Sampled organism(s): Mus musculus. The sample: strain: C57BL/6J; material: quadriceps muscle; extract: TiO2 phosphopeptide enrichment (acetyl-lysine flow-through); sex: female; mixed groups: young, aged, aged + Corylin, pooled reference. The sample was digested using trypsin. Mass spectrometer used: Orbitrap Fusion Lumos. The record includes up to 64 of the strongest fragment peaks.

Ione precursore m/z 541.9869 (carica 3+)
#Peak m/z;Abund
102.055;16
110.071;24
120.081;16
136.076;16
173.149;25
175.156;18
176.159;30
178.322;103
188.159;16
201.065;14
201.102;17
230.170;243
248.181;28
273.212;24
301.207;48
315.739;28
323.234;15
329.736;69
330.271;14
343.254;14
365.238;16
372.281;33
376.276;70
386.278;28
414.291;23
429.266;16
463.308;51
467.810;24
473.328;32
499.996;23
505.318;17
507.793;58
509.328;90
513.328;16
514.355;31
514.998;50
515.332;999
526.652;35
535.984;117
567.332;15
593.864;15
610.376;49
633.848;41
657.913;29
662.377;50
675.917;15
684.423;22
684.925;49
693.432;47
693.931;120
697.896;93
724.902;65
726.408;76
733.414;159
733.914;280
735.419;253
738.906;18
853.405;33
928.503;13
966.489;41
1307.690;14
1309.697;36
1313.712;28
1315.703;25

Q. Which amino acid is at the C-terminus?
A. It is lysine (K).

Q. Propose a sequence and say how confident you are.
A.
1. [TMT6plex]-AK[TMT6plex]LY[Phospho]FSK[TMT6plex] | very high

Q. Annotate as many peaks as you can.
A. 376.276 is y1 +K[TMT6plex] | 463.308 is y2 +S | 610.376 is y3 +F | 853.405 is y4 +Y[Phospho] | 966.489 is y5 +L | 662.377 is y6++ +K[TMT6plex] | 301.207 is b1 +[TMT6plex]-A | 329.736 is b2++ +K[TMT6plex] | 386.278 is b3++ +L | 507.793 is b4++ +Y[Phospho] | 273.212 is a1 | 509.328 is parent-H3PO4+++ | 535.984 is parent-H2O+++ | 120.081 is imm. F | 136.076 is imm. Y | 230.170 is cleaved tag